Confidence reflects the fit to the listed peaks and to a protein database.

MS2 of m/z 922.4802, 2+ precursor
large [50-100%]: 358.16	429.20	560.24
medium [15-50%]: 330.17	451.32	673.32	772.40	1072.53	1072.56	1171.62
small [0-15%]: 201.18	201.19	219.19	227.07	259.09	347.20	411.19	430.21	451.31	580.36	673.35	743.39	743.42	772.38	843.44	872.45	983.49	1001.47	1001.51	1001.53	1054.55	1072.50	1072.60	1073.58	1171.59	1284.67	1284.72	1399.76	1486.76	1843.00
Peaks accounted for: y1 +K[iTRAQ8plex] (451.32), y2 +E (580.36), y3 +Y (743.42), y4 +E (872.45), y5 +E (1001.51), y6 +A (1072.56), y7 +V (1171.62), y8 +L (1284.72), y10 +AM (1486.76), b3 +[Acetyl]-SDI (358.16), b4 +A (429.20), b5 +M (560.24), b6 +L (673.32), b7 +V (772.40), b8 +A (843.44), y5-H2O (983.49), y6-H2O (1054.55), b2-H2O (227.07), b4-H2O (411.19), a3 (330.17), int. EE (259.09)
Possible sequences: {"[Acetyl]-SDIAMLVAEEYEK[iTRAQ8plex]": "99%"}
Mods: acetylation on the N-terminus and an iTRAQ 8-plex tag on K13 | Precursor mass error: +12.5 ppm | Explained intensity: 71% | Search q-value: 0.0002

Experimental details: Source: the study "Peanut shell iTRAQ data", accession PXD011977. Sampled organism(s): Arachis hypogaea. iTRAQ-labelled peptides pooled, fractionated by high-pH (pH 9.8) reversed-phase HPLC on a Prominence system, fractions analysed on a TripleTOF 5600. The sample: run type: fraction series; material: shell; extract: high-pH reversed-phase peptide fraction; itraq channels: mixed treatment conditions. Proteolytic enzyme: trypsin. The spectra were recorded on TripleTOF 5600.